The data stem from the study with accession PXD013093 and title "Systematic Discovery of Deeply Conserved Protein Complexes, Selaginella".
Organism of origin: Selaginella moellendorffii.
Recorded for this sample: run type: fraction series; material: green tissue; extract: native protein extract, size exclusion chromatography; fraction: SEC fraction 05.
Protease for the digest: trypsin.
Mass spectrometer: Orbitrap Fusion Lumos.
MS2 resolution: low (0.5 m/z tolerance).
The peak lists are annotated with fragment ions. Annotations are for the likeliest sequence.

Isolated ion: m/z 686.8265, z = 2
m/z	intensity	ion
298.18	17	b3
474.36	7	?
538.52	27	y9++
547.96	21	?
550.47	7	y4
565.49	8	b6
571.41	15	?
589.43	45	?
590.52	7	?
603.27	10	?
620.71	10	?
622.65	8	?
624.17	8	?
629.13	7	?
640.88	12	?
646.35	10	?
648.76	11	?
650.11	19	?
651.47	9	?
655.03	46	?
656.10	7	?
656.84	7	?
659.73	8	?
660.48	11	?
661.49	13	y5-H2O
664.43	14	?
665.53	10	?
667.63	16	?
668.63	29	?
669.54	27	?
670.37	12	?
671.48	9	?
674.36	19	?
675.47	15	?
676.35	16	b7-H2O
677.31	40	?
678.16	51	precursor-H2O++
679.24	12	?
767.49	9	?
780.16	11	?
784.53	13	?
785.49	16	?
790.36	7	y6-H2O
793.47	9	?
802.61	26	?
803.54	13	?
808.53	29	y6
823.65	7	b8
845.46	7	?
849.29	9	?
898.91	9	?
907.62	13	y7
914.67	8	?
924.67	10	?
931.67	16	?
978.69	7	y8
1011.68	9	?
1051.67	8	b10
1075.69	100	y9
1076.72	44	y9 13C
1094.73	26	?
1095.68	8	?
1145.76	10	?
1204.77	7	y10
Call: PAEPAVEEVEM(+15.99)R
Reliability: 99%
Precursor error: +3.2 ppm
Matched intensity: 35%
Observed mass: 1371.638 Da
Residues whose order the peaks leave open: P1-A2, V9-E10, M11-R12